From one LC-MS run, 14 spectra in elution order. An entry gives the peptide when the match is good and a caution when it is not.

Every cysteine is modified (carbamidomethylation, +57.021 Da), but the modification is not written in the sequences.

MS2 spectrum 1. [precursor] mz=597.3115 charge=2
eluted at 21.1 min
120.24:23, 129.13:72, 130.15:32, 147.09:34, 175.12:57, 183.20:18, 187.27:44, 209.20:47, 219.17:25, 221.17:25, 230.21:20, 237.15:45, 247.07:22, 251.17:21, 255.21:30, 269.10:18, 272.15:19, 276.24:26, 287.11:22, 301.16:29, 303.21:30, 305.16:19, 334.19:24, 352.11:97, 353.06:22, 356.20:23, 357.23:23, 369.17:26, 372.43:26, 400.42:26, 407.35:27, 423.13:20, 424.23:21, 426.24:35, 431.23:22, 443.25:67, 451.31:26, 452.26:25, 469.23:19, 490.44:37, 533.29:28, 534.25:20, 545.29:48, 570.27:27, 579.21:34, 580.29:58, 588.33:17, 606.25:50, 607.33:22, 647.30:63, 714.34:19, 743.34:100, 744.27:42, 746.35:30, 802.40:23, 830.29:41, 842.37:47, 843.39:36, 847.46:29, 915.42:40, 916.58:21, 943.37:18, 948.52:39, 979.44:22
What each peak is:
y1 +R 175.12
y4 +PGN 443.25
y5 +Y 606.25
y6 +H 743.34
y6²⁺ 372.43
y7 +V 842.37
y8 +H 979.44
y8²⁺ 490.44
b3 +TIH 352.11
b4 +V 451.31
y2-NH3 272.15
b3-H2O 334.19
b5-H2O 570.27
b3 isotope 353.06
y5 isotope 607.33
y6 isotope 744.27
Top candidate: TIHVHYPGNR (very strong, 99%)

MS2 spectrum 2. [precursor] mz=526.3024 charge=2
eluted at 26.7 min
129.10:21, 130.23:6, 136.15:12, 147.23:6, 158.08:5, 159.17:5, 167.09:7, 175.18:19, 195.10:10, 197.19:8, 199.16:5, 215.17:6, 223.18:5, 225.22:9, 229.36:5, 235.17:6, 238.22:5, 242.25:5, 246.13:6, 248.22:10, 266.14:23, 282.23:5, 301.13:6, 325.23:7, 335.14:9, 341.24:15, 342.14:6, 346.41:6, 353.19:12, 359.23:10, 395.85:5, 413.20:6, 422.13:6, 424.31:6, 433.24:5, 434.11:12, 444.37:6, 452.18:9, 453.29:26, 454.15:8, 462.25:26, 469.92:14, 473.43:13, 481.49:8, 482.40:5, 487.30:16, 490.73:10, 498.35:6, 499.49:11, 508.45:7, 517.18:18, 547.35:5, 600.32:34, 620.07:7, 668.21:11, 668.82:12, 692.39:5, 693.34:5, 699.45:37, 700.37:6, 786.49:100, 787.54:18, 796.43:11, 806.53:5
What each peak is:
y1 +R 175.18
y2 +A 246.13
y3 +L 359.23
y4 +Q 487.30
y5 +I 600.32
y6 +V 699.45
y7 +S 786.49
y8²⁺ +H 462.25
y9²⁺ +G 490.73
b2 +AG 129.10
b3 +H 266.14
b4 +S 353.19
b5 +V 452.18
b7 +IQ 693.34
b8 +L 806.53
y1-NH3 158.08
y3-H2O 341.24
b3-H2O 248.22
b4-H2O 335.14
b6-H2O 547.35
a3 238.22
a4 325.23
parent-H2O²⁺ 517.18
y6 isotope 700.37
y7 isotope 787.54
Top candidate: AGHSVIQLAR (very strong, 99%)

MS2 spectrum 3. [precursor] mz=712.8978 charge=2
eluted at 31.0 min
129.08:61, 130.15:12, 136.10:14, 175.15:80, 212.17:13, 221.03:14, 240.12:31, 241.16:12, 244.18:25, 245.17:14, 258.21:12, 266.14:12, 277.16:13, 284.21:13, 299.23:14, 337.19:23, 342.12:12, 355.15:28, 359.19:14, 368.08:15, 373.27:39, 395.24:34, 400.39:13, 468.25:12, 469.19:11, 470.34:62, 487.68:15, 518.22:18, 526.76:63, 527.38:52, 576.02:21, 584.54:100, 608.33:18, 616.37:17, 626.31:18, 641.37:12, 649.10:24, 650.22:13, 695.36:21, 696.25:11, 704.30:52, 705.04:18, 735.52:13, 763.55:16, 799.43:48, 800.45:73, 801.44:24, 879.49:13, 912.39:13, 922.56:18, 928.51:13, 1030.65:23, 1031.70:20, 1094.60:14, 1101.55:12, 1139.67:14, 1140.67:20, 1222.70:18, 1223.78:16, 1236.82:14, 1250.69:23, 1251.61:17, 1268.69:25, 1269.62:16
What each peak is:
y1 +R 175.15
y5 641.37
y8 +LYL 1030.65
y9²⁺ +D(+21.98) 584.54
y10²⁺ +E 649.10
b2 +KE 258.21
b3 +D(+21.98) 395.24
b7 912.39
b10 +PIQ 1250.69
b2-H2O 240.12
parent-H2O²⁺ 704.30
Y immonium 136.10
b10 isotope 1251.61
Top candidate: KEDLYLKPIQR, carrying a sodium ion in place of a proton (+21.982 Da) at an undetermined site (strong, 90%)

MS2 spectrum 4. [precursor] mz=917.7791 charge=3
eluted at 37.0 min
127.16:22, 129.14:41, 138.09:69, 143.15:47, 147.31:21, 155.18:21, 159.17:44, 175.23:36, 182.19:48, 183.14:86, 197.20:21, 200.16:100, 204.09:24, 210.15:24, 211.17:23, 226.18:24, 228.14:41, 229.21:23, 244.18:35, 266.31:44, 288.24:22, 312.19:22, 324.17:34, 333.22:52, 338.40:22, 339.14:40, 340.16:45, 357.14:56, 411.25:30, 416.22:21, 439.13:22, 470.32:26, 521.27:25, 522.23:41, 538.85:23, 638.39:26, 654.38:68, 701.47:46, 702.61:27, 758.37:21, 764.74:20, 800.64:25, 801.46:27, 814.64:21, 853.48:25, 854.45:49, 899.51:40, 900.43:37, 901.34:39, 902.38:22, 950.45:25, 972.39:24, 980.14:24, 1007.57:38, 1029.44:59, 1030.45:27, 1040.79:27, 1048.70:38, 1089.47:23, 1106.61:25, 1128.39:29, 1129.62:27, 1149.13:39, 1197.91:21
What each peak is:
y2 +WK 333.22
y3 +H 470.32
y5 +PS 654.38
y7 +AQ 853.48
y9 +GP 1007.57
y10 +V 1106.61
y17²⁺ 980.14
y18²⁺ +H 1048.70
y21²⁺ +VTV 1197.91
b2 +QV 228.14
b3 +E 357.14
b16²⁺ 901.34
y1-H2O 129.14
b2-H2O 210.15
b3-H2O 339.14
b3-NH3 340.16
b6-H2O 638.39
b14-H2O²⁺ 814.64
a2 200.16
y8 or b17²⁺ 950.45
W immonium 159.17
Top candidate: QVEVTVHKGDECQLVGPAQPSHWK with a sodium ion in place of a proton (+21.982 Da); the site is not settled (strong, 90%)

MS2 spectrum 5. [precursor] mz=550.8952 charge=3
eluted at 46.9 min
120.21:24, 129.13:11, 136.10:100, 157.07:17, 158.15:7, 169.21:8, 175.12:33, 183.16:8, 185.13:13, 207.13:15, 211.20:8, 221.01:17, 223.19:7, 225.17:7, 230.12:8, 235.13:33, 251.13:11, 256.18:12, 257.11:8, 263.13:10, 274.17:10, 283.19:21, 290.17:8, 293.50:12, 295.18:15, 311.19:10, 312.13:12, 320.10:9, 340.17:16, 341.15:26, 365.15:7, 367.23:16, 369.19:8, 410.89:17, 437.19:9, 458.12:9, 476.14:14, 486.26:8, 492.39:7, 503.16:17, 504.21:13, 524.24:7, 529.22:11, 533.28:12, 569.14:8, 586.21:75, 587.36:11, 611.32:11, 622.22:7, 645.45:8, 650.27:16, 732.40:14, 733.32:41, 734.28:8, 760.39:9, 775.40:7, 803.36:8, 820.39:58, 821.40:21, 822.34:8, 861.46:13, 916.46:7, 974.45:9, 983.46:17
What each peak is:
y1 +R 175.12
y2 +H 312.13
y4 +GC 529.22
y5 +G 586.21
y6 +F 733.32
y6²⁺ 367.23
y7 +S 820.39
y7²⁺ 410.89
y8 +Y 983.46
y8²⁺ 492.39
b9²⁺ 533.28
y2-NH3 295.18
b2-NH3 169.21
b3-H2O 225.17
b4-H2O 340.17
b4-NH3 341.15
b5-H2O 503.16
b6-H2O 650.27
b9-H2O²⁺ 524.24
y1-H2O or y2²⁺ 157.07
F immonium 120.21
Y immonium 136.10
y5 isotope 587.36
y6 isotope 734.28
y7 isotope 821.40
Top candidate: QGGDYFYSFGGCHR (very strong, 99%)

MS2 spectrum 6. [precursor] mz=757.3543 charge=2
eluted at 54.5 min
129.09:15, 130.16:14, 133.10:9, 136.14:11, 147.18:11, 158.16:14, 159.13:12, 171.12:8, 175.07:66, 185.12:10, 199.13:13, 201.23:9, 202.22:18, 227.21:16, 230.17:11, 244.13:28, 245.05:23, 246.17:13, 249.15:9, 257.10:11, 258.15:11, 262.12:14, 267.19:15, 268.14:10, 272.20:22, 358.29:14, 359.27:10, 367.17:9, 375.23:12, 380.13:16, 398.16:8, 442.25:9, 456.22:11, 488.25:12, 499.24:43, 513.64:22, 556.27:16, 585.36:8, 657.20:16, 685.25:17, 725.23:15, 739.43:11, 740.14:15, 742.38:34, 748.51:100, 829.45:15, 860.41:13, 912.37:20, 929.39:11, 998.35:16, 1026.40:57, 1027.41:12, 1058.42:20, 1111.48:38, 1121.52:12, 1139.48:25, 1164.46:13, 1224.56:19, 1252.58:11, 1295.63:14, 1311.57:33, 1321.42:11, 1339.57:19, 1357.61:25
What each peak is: no assignments
Top candidate: no peptide assigned

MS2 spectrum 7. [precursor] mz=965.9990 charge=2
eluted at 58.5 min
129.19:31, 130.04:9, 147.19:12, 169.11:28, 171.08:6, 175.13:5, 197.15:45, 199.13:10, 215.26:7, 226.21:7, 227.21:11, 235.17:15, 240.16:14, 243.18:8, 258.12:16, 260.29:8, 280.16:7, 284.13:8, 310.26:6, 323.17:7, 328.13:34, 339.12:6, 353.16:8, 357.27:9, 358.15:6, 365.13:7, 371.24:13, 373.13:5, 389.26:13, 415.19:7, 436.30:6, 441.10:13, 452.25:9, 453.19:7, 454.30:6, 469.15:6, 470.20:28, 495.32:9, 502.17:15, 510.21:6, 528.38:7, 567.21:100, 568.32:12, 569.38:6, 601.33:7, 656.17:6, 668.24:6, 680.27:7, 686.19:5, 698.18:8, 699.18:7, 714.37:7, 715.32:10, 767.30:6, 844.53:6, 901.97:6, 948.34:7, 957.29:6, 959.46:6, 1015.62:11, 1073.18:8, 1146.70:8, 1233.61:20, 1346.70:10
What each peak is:
y1 +K 147.19
y2 +I 260.29
y3 +E 389.26
y4 +L 502.17
y5 +V 601.33
y6 +N 715.32
y7 +E 844.53
y9 +GN 1015.62
y10 +M 1146.70
y11 +S 1233.61
y12 +I 1346.70
b2 +EK 258.12
y1-H2O 129.19
y2-NH3 243.18
y3-H2O 371.24
b2-H2O 240.16
b4-H2O 436.30
b5-H2O 567.21
b6-H2O 680.27
b7-H2O 767.30
Top candidate: EKPVMISMGNENVLEIK (very strong, 99%)

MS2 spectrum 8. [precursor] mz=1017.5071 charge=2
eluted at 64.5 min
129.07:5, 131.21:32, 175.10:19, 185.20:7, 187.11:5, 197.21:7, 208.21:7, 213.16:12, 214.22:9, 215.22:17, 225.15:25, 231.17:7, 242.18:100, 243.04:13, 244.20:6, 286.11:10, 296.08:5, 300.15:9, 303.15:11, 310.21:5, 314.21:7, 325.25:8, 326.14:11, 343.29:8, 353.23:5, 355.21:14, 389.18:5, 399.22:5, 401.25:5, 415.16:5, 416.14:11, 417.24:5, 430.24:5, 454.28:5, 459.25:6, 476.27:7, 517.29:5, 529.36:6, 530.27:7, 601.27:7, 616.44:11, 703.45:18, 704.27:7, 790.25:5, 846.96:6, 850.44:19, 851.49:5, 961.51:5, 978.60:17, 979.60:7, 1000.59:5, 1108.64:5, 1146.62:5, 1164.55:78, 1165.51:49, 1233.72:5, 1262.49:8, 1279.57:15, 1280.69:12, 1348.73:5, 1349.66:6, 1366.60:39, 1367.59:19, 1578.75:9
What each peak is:
y1 +R 175.10
y2 +Q 303.15
y3 +I 416.14
y4 +L 529.36
y5 +S 616.44
y6 +S 703.45
y7 +F 850.44
y8 +Q 978.60
y10 +GE 1164.55
y11 +N(+0.98) 1279.57
y12 +S 1366.60
y14 +PD 1578.75
b2 +LQ 242.18
b3 +I 355.21
y2-NH3 286.11
y3-NH3 399.22
y8-NH3 961.51
y10-H2O 1146.62
y11-NH3 1262.49
y12-H2O 1348.73
y12-NH3 1349.66
b2-NH3 225.15
y6 isotope 704.27
y7 isotope 851.49
y8 isotope 979.60
y10 isotope 1165.51
y11 isotope 1280.69
y12 isotope 1367.59
Top candidate: LQITPDSN(+0.98)GEQFSSLIQR (strong, 95%)

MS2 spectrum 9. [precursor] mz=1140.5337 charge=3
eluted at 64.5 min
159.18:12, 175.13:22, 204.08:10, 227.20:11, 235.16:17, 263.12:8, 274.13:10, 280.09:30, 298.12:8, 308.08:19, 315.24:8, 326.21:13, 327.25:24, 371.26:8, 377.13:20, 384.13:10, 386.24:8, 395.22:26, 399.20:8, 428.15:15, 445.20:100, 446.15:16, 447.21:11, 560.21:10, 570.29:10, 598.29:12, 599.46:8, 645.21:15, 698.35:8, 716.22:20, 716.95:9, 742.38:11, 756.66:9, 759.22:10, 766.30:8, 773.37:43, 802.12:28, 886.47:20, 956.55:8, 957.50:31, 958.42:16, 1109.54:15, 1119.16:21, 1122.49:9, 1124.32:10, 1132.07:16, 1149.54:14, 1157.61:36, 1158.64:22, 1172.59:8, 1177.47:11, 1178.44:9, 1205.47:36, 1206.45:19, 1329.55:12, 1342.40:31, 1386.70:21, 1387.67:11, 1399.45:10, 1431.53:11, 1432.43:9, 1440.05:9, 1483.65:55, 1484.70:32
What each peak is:
y1 +R 175.13
y2 +V 274.13
y4 +GN 445.20
y5 +D 560.21
y8 +GGV 773.37
y9 +I 886.47
y10 +A 957.50
y12 +TV 1157.61
y14 +GD 1329.55
y15 +G 1386.70
y16 +P 1483.65
y16²⁺ 742.38
y24²⁺ 1172.59
b2 +CF 308.08
b3 +S 395.22
b5 +ID(+21.98) 645.21
b6 +N 759.22
b10 1205.47
b12 +PE 1431.53
b21²⁺ 1132.07
y7-H2O 698.35
y17-H2O²⁺ 802.12
b3-H2O 377.13
a2 280.09
a10 1177.47
y7 or b12²⁺ 716.22
y4 isotope 446.15
y10 isotope 958.42
y12 isotope 1158.64
b10 isotope 1206.45
y15 isotope 1387.67
b12 isotope 1432.43
y16 isotope 1484.70
Top candidate: CFSIDNPGYEPEVVAVHPGGDTVAIGGVDGNVR and a sodium ion in place of a proton (+21.982 Da), position not fixed by the fragments (strong, 90%)

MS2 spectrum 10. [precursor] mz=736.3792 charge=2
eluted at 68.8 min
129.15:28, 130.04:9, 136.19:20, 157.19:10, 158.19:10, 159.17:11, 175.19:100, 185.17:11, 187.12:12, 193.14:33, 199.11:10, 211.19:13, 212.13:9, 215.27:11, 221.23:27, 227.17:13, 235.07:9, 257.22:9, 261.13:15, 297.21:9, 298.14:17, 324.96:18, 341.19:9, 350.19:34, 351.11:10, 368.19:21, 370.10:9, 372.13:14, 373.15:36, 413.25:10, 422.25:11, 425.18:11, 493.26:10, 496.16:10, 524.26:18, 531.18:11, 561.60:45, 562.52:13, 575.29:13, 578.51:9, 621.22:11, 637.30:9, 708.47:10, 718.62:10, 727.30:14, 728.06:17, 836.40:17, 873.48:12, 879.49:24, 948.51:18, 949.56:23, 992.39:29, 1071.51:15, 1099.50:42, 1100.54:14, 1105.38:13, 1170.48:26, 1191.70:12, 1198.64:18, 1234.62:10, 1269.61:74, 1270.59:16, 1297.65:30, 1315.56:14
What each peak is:
y1 +R 175.19
y3 +VV 373.15
y4 +E(+21.98) 524.26
y5 +P 621.22
y9²⁺ 561.60
b2 +GY 221.23
b3 +E 350.19
b8 948.51
b9 +E(+21.98) 1099.50
b10 +V 1198.64
b11 +V 1297.65
y1-H2O 157.19
y2-NH3 257.22
y7-NH3 879.49
a2 193.14
a9 1071.51
parent-H2O²⁺ 727.30
Y immonium 136.19
b3 isotope 351.11
b9 isotope 1100.54
Top candidate: GYELLFQPEVVR with a sodium ion in place of a proton (+21.982 Da); the site is not settled (strong, 90%)

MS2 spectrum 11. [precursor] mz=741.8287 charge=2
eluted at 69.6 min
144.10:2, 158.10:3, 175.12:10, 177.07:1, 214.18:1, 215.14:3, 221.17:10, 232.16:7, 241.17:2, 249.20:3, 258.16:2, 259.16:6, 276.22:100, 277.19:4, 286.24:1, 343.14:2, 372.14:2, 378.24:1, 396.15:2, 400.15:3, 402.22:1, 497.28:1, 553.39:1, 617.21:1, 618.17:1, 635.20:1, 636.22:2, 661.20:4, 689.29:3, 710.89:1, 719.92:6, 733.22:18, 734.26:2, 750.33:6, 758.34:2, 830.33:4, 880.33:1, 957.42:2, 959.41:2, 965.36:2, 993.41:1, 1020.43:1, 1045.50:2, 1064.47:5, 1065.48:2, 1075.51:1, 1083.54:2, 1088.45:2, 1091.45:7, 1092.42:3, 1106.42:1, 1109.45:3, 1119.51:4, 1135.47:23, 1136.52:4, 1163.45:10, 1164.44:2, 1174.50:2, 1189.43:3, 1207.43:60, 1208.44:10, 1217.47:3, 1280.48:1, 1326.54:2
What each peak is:
y1 +R 175.12
y2 +T 276.22
y6 750.33
b2 +TF 249.20
b3 +E(+21.98) 400.15
b6 +MSD 733.22
b7 +F 880.33
b8 +I 993.41
b9 +V 1092.42
b10 +D 1207.43
y1-NH3 158.10
y2-H2O 258.16
y2-NH3 259.16
y10-NH3 1217.47
b10-H2O 1189.43
a2 221.17
a8 965.36
a9 1064.47
b6 isotope 734.26
b10 isotope 1208.44
Top candidate: TFEMSDFIVDTR, carrying a sodium ion in place of a proton (+21.982 Da) at an undetermined site (strong, 90%)

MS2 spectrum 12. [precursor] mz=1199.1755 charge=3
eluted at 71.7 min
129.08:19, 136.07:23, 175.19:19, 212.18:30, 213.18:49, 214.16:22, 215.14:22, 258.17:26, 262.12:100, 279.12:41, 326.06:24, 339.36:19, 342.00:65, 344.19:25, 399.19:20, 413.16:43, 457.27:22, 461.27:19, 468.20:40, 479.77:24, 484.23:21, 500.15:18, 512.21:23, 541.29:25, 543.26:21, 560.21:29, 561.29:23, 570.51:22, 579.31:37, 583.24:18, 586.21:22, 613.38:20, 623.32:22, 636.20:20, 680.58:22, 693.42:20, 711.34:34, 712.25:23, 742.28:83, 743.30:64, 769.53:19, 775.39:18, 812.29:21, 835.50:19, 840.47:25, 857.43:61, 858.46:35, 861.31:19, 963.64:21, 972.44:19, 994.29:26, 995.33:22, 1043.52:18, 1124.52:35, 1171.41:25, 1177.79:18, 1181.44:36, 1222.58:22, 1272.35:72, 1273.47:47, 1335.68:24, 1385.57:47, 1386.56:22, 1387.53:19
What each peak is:
y4 579.31
y5 +N 693.42
y9 1181.44
y20²⁺ 1171.41
b8²⁺ 468.20
y1-H2O 129.08
b5-H2O 560.21
Y immonium 136.07
Top candidate: EEGM(+15.99)DVEEGEMGDEEAPTTCSIPIDYNLYRK as its M+2 isotope (weak, 45%) / EEGM(+15.99)DVEEGEMGDEEAPTTCSIPIDYN(+0.98)LYRK as its M+1 isotope (very weak, 15%) / GHRRSASCGSPLSGGAEEASGGTGYGGEGSGPGASDCR (very weak, 5%)

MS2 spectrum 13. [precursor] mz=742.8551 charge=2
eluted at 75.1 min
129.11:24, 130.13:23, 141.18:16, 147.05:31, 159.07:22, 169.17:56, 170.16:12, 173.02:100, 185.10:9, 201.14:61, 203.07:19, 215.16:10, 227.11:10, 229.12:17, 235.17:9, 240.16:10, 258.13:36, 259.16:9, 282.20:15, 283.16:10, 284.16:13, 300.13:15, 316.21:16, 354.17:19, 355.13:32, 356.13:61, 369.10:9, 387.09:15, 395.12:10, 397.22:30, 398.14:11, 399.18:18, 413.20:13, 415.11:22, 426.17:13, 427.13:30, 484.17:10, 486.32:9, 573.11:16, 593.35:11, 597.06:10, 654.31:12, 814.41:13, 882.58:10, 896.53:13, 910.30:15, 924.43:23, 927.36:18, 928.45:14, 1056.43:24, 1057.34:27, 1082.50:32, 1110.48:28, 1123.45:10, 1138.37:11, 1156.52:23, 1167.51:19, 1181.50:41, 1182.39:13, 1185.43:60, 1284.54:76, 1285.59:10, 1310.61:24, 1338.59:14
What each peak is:
y1 +K 147.05
y3 +VE(+21.98) 397.22
y5 +AW 654.31
y6 +C 814.41
y7 +L 927.36
y8 +E 1056.43
y9 +E 1185.43
y9²⁺ 593.35
y10 +V 1284.54
b2 +SI 201.14
b3 +V 300.13
b11 1338.59
y1-H2O 129.11
y9-H2O 1167.51
b3-H2O 282.20
a2 173.02
W immonium 159.07
y3 isotope 398.14
y10 isotope 1285.59
Top candidate: SIVEELCAWVEK, carrying a sodium ion in place of a proton (+21.982 Da) at an undetermined site (strong, 90%)

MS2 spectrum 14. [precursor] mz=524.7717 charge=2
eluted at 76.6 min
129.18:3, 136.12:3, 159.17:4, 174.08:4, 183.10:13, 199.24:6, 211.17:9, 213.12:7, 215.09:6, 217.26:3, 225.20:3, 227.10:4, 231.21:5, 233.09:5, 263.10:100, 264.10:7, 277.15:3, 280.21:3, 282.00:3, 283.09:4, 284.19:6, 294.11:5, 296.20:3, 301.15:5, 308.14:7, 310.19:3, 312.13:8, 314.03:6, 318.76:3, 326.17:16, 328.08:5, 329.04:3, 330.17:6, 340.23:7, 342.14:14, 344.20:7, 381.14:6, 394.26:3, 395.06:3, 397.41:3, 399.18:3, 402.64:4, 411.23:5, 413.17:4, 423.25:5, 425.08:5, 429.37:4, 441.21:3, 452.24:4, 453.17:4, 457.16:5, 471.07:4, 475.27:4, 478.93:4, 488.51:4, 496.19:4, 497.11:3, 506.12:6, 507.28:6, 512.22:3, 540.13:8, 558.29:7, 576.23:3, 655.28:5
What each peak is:
y2 +PF 263.10
b2 +ET 231.21
b3 +L 344.20
b4 +M 475.27
b5 +T 576.23
b2-H2O 213.12
b3-H2O 326.17
b5-H2O 558.29
b6-H2O 655.28
Top candidate: ETLMTPIPF (very strong, 98%)

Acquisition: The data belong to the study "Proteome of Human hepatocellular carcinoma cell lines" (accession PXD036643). The sample analysed here came from Homo sapiens. The sample: run type: fraction series; strain: HCCLM3; material: cultured cells; health: hepatocellular carcinoma; medium: DMEM with 10% fetal bovine serum; extract: whole-cell lysate tryptic peptides, high-pH reversed-phase fractionated; fraction: 4. The proteins had been digested by trypsin. Instrument and fragmentation method: Q Exactive HF, HCD. The fragment scans are low resolution (about ±0.5 m/z).